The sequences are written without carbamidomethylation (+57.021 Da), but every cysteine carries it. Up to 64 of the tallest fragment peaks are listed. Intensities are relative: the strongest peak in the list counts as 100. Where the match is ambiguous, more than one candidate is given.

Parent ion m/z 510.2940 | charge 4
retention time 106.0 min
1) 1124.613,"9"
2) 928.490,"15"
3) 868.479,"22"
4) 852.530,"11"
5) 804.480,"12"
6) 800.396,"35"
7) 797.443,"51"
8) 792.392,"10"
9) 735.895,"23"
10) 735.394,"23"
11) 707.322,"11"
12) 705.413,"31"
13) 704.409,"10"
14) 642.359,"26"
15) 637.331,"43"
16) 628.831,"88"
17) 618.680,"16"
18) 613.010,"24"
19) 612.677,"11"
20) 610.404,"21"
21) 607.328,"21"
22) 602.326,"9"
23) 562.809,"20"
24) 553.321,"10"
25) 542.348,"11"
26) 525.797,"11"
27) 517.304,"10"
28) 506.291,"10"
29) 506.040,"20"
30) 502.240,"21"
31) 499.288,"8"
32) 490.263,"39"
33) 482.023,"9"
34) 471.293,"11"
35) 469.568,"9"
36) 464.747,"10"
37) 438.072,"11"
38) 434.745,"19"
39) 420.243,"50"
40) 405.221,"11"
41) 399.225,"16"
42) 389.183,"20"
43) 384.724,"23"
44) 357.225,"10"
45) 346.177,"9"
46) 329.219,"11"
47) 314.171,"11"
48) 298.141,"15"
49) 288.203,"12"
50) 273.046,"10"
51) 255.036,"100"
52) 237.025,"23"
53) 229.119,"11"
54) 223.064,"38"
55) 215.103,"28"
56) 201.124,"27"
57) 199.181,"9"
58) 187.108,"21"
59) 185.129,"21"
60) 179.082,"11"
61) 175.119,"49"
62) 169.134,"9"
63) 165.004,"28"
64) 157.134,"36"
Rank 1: LAQKKPFTPVKYFSIDR
Probability correct: 99%
Next best: none
PTMs: none
Formula: C97H152N24O24
Matched intensity: 30%
Protein's organism: Homo sapiens
Observed mass: 2037.147 Da
Residues whose order the peaks leave open: Q3-K5, P6-T8, P9-V10, S14-D16
Matched peaks:
1) 1124.613,"9" [y9]
2) 928.490,"15" [y7]
3) 868.479,"22" [none]
4) 852.530,"11" [none]
5) 804.480,"12" [none]
6) 800.396,"35" [y6]
7) 797.443,"51" [none]
8) 792.392,"10" [none]
9) 735.895,"23" [y12++ iso1]
10) 735.394,"23" [y12++]
11) 707.322,"11" [none]
12) 705.413,"31" [none]
13) 704.409,"10" [none]
14) 642.359,"26" [y16+++]
15) 637.331,"43" [y5]
16) 628.831,"88" [none]
17) 618.680,"16" [y15+++]
18) 613.010,"24" [none]
19) 612.677,"11" [none]
20) 610.404,"21" [none]
21) 607.328,"21" [none]
22) 602.326,"9" [none]
23) 562.809,"20" [y9++]
24) 553.321,"10" [none]
25) 542.348,"11" [none]
26) 525.797,"11" [none]
27) 517.304,"10" [none]
28) 506.291,"10" [precursor-NH3++++ iso1]
29) 506.040,"20" [precursor-NH3++++]
30) 502.240,"21" [none]
31) 499.288,"8" [none]
32) 490.263,"39" [y4]
33) 482.023,"9" [y16++++]
34) 471.293,"11" [none]
35) 469.568,"9" [none]
36) 464.747,"10" [y7++]
37) 438.072,"11" [none]
38) 434.745,"19" [none]
39) 420.243,"50" [none]
40) 405.221,"11" [none]
41) 399.225,"16" [none]
42) 389.183,"20" [none]
43) 384.724,"23" [none]
44) 357.225,"10" [none]
45) 346.177,"9" [internal PFT]
46) 329.219,"11" [none]
47) 314.171,"11" [none]
48) 298.141,"15" [none]
49) 288.203,"12" [none]
50) 273.046,"10" [none]
51) 255.036,"100" [none]
52) 237.025,"23" [none]
53) 229.119,"11" [none]
54) 223.064,"38" [none]
55) 215.103,"28" [none]
56) 201.124,"27" [none]
57) 199.181,"9" [none]
58) 187.108,"21" [none]
59) 185.129,"21" [b2]
60) 179.082,"11" [none]
61) 175.119,"49" [y1]
62) 169.134,"9" [none]
63) 165.004,"28" [none]
64) 157.134,"36" [a2]

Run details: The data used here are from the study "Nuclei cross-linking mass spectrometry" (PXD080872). Organism(s): Homo sapiens. Recorded for this sample: run type: fraction series; strain: HEK293; material: isolated nuclei; treatment: cross-linked with Azide-A-DSBSO; dose: 4 mM; extract: DBCO-enriched cross-linked peptides. Enzyme used for proteolysis: trypsin. For these measurements the instrument was Orbitrap Exploris 480 and fragmentation was done by HCD.